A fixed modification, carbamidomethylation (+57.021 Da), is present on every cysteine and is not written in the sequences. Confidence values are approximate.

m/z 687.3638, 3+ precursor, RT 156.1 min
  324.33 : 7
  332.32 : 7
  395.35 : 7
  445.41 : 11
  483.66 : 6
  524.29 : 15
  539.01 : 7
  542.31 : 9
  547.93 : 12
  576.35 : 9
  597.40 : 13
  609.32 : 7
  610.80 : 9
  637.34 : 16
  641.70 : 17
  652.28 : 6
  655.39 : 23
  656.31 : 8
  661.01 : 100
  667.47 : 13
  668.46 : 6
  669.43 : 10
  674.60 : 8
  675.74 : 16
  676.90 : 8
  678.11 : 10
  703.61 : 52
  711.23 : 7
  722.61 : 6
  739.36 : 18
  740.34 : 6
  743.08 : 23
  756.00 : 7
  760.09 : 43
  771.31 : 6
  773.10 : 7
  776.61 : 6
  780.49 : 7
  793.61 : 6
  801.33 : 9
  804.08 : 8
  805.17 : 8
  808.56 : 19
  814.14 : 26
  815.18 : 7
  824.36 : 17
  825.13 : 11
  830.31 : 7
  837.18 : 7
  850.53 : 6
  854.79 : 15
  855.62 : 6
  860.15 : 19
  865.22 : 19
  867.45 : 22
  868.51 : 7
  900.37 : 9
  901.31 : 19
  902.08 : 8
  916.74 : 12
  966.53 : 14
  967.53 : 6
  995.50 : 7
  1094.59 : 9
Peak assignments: 661.01 b12++ | 703.61 y12++ | 760.09 y13++ | 743.08 b13++ | 655.39 b6 | 867.45 y7 or b8 | 860.15 y15++ | 808.56 b14++ | 865.22 b15++ | 739.36 y6 | 824.36 y14++ | 637.34 b6-H2O | 524.29 b5-H2O | 966.53 y8 | 597.40 y10++ or b11++ | 916.74 y16++ | 547.93 b10++ | 445.41 y4 | 900.37 b16++ | 1094.59 b10 | 576.35 y5 | 542.31 b5 | 656.31 b6 isotope | 995.50 b9 | 332.32 y3 | 740.34 y6 isotope | 967.53 y8 isotope
Peptide: EVLAEIPDQVVQYMLANK (very high, 99%)
Molecular formula: C92H150N22O29S | Calculated mass: 2059.0660 Da | Precursor mass error: +1.7 ppm | Share of listed intensity explained: 61% | Backbone bonds with an ion: 12 of 17 | Precursor neutral mass: 2059.070 Da | Order not fixed by the main ion series: E1-V2, P7-Q9, V11-Q12, N17-K18

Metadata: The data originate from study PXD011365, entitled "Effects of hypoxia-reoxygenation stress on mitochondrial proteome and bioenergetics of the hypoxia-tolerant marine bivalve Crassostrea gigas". Species of origin: Magallana gigas. Conditions of this sample: material: gill mitochondria; extract: phosphoprotein-enriched mitochondrial proteins. The digestion used trypsin. Acquired with CID fragmentation. Fragment masses are of low resolution, good to about 0.5 m/z.